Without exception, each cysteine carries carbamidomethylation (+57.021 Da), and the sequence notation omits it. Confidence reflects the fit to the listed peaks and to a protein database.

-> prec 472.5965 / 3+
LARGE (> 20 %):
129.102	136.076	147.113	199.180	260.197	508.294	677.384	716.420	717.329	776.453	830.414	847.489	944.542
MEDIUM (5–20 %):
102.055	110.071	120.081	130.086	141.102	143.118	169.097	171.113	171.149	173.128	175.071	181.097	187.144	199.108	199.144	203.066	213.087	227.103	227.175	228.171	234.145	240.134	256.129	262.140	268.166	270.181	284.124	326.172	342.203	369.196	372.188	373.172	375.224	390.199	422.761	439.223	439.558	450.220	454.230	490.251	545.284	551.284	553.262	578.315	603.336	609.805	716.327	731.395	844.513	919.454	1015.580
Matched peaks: 147.113 y1, 234.145 y2, 450.220 y4, 578.315 y5, 677.384 y6, 776.453 y7, 847.489 y8, 944.542 y9, 1015.580 y10, 508.294 y10(2+), 203.066 b2, 129.102 y1-H2O, 130.086 y1-NH3, 284.124 b3-H2O, 454.230 b5-H2O, 551.284 b6-H2O, 175.071 a2, 240.134 internal APA, 268.166 internal VAP, 270.181 internal VVA, 102.055 Imm-E
Possible sequences:
* N[+0.9840]SVVAPAVVKSESK (confident, 99%)
Molecular formula: C61H106N16O22
Mass error: +0.6 ppm
Share of listed intensity explained: 40%

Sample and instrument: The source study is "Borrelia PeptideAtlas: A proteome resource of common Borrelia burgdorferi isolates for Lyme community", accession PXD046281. Organism: Borreliella burgdorferi.